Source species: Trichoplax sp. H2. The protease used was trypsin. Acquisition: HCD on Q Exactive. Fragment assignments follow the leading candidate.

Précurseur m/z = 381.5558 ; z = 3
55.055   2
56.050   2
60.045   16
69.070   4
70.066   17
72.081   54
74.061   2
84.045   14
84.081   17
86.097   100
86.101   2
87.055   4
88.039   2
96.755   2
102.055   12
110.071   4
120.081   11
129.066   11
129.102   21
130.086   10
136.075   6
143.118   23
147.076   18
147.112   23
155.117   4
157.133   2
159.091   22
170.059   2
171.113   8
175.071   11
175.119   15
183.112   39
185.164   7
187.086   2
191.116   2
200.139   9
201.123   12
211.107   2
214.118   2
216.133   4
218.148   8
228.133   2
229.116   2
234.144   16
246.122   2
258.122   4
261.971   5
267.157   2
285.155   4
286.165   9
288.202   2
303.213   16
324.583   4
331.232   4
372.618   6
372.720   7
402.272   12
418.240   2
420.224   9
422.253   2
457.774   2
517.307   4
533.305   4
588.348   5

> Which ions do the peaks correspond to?
72.081 -> V immonium | 84.045 -> E-H2O immonium | 84.081 -> K-NH3 immonium | 86.097 -> L/I immonium | 87.055 -> N immonium | 88.039 -> D immonium | 102.055 -> a1 | 175.119 -> y1 | 201.123 -> a2 | 211.107 -> b2-H2O | 229.116 -> b2 | 285.155 -> int(AVN) | 303.213 -> y2 | 372.720 -> y6 2+ | 418.240 -> y3 | 422.253 -> y7 2+ | 457.774 -> y8 2+ | 517.307 -> y4

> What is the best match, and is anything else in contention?
EVAVNLVDKR
Probability: 99%